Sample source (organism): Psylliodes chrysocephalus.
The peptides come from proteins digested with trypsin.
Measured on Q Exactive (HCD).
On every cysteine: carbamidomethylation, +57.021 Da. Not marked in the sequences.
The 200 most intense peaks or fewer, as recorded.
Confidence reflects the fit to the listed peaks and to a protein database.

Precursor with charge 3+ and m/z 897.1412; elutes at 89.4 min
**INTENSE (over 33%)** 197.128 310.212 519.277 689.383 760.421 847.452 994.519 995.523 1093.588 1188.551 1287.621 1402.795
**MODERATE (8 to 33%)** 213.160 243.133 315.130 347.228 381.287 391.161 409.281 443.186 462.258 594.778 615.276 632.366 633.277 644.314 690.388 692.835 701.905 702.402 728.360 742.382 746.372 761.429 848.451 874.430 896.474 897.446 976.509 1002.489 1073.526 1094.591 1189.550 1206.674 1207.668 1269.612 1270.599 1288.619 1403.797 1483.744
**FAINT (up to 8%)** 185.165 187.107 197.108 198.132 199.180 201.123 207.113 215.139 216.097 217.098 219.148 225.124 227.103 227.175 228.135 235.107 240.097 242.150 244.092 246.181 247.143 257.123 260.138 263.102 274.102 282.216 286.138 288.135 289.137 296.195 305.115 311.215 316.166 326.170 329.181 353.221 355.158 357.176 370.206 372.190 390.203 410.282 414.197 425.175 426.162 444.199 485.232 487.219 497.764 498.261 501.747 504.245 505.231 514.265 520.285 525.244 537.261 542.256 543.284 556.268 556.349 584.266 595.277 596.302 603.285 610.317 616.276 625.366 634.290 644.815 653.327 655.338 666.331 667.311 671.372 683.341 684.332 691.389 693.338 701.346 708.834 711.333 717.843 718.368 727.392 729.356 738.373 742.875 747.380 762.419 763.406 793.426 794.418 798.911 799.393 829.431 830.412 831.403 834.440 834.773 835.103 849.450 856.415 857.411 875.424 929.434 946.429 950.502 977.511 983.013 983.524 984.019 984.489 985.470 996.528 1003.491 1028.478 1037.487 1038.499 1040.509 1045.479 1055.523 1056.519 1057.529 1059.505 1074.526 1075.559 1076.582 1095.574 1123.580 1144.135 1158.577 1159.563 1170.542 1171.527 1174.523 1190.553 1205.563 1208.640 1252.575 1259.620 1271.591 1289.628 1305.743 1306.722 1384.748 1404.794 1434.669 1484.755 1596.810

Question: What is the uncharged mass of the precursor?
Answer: That works out to 2688.402 Da: (m/z − 1.00728) × 3.

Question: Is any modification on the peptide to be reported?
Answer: Negative.

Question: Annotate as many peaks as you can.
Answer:
y2 246.181
y3 347.228
y4 462.258
y5 519.277
y6 632.366
y7 689.383
y8 760.421
y9 847.452
y10 994.519
y10^2 497.764
y11 1093.588
y12 1206.674
y13 1305.743
y14 1402.795
y14^2 701.905
b2 243.133
b3 390.203
b4 505.231
b6 746.372
b7 874.430
b8 1002.489
b9 1073.526
b10 1188.551
b11 1287.621
b13 1483.744
y7-H2O 671.372
y10-H2O 976.509
b2-H2O 225.124
b3-H2O 372.190
b4-H2O 487.219
b5-H2O 615.276
b6-H2O 728.360
b7-H2O 856.415
b7-NH3 857.411
b8-NH3 985.470
b9-H2O 1055.523
b10-H2O 1170.542
b10-NH3 1171.527
b11-H2O 1269.612
b11-NH3 1270.599
a2 215.139
a11 1259.620
int VL-CO 185.165
int VP 197.128
int TV 201.123
int FS-CO 207.113
int VL 213.160
int SAG 216.097
int FS-H2O 217.098
int VF-CO 219.148
int GLG 228.135
int FS 235.107
int QL 242.150
int DQ 244.092
int VF 247.143
int QQ 257.123
int FD 263.102
int GDT 274.102
int ADV 286.138
int VPV 296.195
int PVL 310.212
int QAD 315.130
int SAGL 329.181
int DQL 357.176
int QLQ 370.206
int FDQ 391.161
int VPVL 409.281
int QADV 414.197
int QQAD 443.186
int DQLQ 485.232
int LFDQ 504.245
int PVLVF 556.349
int VP isotope 198.132
int PVL isotope 311.215
int VPVL isotope 410.282
y10^2 isotope 498.261
y5 isotope 520.285
b5-H2O isotope 616.276
y7 isotope 690.388
y7 2nd isotope 691.389
y14^2 isotope 702.402
b6 isotope 747.380
y8 isotope 761.429
y9 isotope 848.451
y9 2nd isotope 849.450
y10-H2O isotope 977.511
y10 isotope 995.523
y10 2nd isotope 996.528
b8 isotope 1003.491
b9-H2O isotope 1056.519
b9-H2O 2nd isotope 1057.529
b9 isotope 1074.526
y11 isotope 1094.591
b10 isotope 1189.550
b10 2nd isotope 1190.553
y12 isotope 1207.668
b11-NH3 isotope 1271.591
b11 isotope 1288.619
b11 2nd isotope 1289.628
y14 isotope 1403.797
y14 2nd isotope 1404.794
b13 isotope 1484.755

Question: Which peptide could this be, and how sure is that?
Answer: ELFDQLQQADVPVLVFSAGLGDTVK
ID confidence: confident, 99%

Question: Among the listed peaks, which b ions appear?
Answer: b2, b3, b4, b6, b7, b8, b9, b10, b11 and b13.